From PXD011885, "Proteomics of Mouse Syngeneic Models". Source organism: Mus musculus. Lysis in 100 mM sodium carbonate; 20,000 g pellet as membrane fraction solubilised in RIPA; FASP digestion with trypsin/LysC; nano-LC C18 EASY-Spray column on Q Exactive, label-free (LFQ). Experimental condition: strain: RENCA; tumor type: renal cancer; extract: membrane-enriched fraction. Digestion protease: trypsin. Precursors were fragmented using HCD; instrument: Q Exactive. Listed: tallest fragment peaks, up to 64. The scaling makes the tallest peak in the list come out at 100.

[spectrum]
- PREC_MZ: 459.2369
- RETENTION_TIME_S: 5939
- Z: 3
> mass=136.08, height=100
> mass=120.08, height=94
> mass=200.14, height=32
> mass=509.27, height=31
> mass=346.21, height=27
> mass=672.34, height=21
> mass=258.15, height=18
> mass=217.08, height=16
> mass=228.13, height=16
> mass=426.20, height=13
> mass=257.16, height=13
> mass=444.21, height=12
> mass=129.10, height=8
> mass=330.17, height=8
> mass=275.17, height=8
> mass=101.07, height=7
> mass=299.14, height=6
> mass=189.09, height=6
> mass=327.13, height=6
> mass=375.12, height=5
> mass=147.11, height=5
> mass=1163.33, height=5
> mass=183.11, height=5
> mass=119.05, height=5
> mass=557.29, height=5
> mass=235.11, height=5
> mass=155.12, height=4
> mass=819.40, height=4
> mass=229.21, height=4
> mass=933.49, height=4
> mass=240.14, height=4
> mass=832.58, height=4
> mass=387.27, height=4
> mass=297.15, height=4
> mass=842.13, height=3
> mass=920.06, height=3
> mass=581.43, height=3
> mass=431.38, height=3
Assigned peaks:
147.11 y1 +K
275.17 y2 +Q
346.21 y3 +A
509.27 y4 +Y
672.34 y5 +Y
819.40 y6 +F
228.13 b2 +NI
444.21 b4 +SE
557.29 b5 +L
129.10 y1-18
257.16 y2-18
258.15 y2-17
297.15 b3-18
426.20 b4-18
200.14 a2
189.09 SE-28 internal
217.08 SE internal
235.11 YA internal
299.14 YY-28 internal
327.13 YY internal
330.17 ISE internal
101.07 imm(Q)
120.08 imm(F)
136.08 imm(Y)
Proposed sequence: NISELFYYAQK
Certainty: near certain
Precursor mass error: +5.0 ppm; Share of listed intensity explained: 89%; Bonds covered: 8 of 10; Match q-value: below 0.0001; Measured neutral mass: 1374.689 Da